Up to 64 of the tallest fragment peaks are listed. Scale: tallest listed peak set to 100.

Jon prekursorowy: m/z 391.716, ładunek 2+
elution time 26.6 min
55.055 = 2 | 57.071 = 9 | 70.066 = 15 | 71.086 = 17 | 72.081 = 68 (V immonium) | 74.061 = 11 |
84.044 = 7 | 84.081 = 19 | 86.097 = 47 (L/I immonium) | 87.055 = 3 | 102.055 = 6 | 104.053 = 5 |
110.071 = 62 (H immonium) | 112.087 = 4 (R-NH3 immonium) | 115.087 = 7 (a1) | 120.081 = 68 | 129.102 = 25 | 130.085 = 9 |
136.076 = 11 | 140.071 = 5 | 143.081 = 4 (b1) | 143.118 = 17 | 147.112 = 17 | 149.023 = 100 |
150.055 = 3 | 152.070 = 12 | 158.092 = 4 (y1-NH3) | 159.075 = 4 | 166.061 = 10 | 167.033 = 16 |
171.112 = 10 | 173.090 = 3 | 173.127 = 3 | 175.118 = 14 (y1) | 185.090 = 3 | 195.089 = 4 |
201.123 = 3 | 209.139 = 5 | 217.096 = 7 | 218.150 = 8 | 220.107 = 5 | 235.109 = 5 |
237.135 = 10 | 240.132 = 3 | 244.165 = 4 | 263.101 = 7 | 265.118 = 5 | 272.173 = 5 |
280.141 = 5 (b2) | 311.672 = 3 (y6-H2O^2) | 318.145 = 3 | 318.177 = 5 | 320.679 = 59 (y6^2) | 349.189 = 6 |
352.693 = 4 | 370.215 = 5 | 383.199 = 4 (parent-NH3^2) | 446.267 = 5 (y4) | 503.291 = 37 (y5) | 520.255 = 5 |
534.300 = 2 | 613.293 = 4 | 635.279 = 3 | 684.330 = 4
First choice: [Carbamyl]-VHGSLAR [very likely]
Backbone bonds with an ion: 4 of 6
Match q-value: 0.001
Protein: Small ribosomal subunit protein eS30A (RPS30A, P0CX33)
Location: 4-10
Order taken from the database: S4-A6

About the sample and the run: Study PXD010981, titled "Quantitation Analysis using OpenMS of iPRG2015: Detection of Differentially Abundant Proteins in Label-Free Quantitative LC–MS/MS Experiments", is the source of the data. The analysed material came from Saccharomyces cerevisiae. Sample details: strain: S288c (ATCC 204508); material: tryptic digest of whole cells with spiked-in protein digests; spike-in mixture: sample 1. Digestion of the proteins employed trypsin. Instrument = Q Exactive; fragmentation = HCD.